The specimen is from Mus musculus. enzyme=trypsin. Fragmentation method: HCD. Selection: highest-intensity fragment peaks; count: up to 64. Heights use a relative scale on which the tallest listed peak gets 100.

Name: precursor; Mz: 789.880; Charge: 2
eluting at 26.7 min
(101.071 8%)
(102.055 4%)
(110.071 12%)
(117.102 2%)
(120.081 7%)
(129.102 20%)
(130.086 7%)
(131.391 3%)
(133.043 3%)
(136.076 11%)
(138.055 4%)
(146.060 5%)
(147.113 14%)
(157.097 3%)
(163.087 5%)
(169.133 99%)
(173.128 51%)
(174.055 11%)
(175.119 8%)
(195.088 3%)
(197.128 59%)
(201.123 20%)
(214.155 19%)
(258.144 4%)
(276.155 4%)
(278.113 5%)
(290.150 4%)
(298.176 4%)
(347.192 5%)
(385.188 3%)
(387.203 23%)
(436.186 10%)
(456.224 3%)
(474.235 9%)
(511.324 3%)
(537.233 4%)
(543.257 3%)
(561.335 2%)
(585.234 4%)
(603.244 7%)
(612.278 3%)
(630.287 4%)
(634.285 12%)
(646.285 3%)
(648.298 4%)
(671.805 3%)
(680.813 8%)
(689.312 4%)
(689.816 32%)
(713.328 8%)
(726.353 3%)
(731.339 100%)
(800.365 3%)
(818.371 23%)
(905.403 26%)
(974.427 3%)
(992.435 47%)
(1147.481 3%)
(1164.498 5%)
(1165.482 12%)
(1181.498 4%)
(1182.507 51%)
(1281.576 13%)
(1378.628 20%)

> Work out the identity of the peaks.
y1+	147.113
y2+	276.155
y3+	436.186
y4+	537.233
y5+	634.285
y6+	731.339
y7+	818.371
y8+	905.403
y9+	992.435
y10+	1182.507
y11+	1281.576
y12+	1378.628
y12++	689.816
b2+	201.123
b3+	298.176
y1-H2O+	129.102
y1-NH3+	130.086
y2-H2O+	258.144
y6-H2O+	713.328
y7-H2O+	800.365
y9-H2O+	974.427
y10-H2O+	1164.498
y10-NH3+	1165.482
y12-H2O++	680.813
a2+	173.128
internal VP-CO	169.133
internal VP	197.128
internal W[+3.9949]S	278.113
internal VW[+3.9949]	290.150
internal PVW[+3.9949]	387.203
internal PVW[+3.9949]S	474.235
internal PPTC[+57.0215]E	585.234
internal PVW[+3.9949]SSS	648.298
immonium E	102.055
immonium C(cam)	133.043

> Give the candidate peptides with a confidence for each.
TVPVW[+3.9949]SSSPPTC[+57.0215]EK (90%)

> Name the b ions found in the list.
b2 and b3.